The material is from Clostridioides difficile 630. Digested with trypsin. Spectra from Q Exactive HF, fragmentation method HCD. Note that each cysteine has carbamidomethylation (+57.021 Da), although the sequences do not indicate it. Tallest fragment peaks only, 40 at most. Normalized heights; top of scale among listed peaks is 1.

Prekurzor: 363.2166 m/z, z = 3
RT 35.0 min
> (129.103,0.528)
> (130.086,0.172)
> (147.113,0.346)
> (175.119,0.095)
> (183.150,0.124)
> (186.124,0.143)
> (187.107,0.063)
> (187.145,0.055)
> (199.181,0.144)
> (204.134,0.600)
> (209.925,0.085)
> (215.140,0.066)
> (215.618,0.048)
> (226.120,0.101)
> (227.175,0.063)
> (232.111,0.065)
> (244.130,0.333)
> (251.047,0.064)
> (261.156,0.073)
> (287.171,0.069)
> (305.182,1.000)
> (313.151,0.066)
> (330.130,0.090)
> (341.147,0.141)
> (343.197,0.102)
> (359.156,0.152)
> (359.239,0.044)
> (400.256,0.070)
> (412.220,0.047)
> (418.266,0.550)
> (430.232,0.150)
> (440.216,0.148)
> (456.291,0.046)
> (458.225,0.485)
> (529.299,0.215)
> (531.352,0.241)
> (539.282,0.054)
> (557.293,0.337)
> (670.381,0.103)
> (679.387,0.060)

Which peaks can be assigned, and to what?
129.103 y1-H2O; 130.086 y1-NH3; 147.113 y1; 186.124 y2-H2O; 187.107 y2-NH3; 187.145 IT-CO internal; 199.181 II-CO internal; 204.134 y2; 215.140 IT internal; 226.120 b2-H2O; 227.175 II internal; 244.130 b2; 287.171 y3-H2O; 305.182 y3; 330.130 DDV internal; 341.147 b3-H2O; 359.156 b3; 400.256 y4-H2O; 418.266 y4; 430.232 a4; 440.216 b4-H2O; 458.225 b4; 529.299 a5; 531.352 y5; 539.282 b5-H2O; 557.293 b5; 670.381 b6

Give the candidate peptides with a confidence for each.
* KDDVVIITGK | 99%

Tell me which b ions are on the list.
b2, b3, b4, b5 and b6.

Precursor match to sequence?
Referenced to the computed m/z of 363.2168, the error is -0.5 ppm.

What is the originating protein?
UDP-N-acetylmuramoyl-L-alanyl-D-glutamate--2,6-diaminopimelate ligase (murE, Q182Z8), residues 447 to 456.